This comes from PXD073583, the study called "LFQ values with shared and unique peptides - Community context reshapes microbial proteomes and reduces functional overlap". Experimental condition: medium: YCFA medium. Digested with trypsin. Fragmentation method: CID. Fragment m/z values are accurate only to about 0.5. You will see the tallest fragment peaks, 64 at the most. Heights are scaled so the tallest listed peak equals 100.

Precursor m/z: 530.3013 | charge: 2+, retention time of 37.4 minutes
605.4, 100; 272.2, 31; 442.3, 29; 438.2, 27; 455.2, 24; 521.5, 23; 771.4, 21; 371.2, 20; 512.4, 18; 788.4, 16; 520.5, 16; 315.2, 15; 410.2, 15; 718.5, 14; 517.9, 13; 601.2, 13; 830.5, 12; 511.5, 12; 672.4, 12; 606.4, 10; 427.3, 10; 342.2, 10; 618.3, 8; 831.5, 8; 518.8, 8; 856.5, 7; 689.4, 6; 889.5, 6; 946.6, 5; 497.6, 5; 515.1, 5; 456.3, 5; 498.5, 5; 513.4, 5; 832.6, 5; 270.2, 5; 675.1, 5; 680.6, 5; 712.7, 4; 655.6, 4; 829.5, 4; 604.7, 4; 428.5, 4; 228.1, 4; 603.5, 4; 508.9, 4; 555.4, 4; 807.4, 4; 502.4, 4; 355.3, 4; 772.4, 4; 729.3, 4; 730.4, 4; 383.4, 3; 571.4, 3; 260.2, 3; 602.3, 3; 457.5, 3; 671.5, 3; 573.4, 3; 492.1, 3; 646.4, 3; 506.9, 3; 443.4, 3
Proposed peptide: LGGNIYAVPR
Probability: 0.99
Competing matches: none close
Modified residues: none
Molecular formula: C48H78N14O13
Intensity explained: 62%
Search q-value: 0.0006
Source protein: Glycosyltransferase involved in cell wall bisynthesis (SAMN02745229_01339, A0A1M5XWH5)
Observed mass: 1058.588 Da
Order taken from the database: P9-R10
Annotation: b3+ 228.1 | y2+ 272.2 | b4+ 342.2 | y3+ 371.2 | a5+ 427.3 | b5-NH3+ 438.2 | y4+ 442.3 | y4+ isotope 443.4 | b5+ 455.2 | b5+ isotope 456.3 | precursor-H2O++ 521.5 | b6-NH3+ 601.2 | b6-NH3+ isotope 602.3 | y5+ 605.4 | y5+ isotope 606.4 | b6+ 618.3 | b7-NH3+ 672.4 | b7+ 689.4 | y6+ 718.5 | b8-NH3+ 771.4 | b8-NH3+ isotope 772.4 | b8+ 788.4 | y8+ 889.5 | y9+ 946.6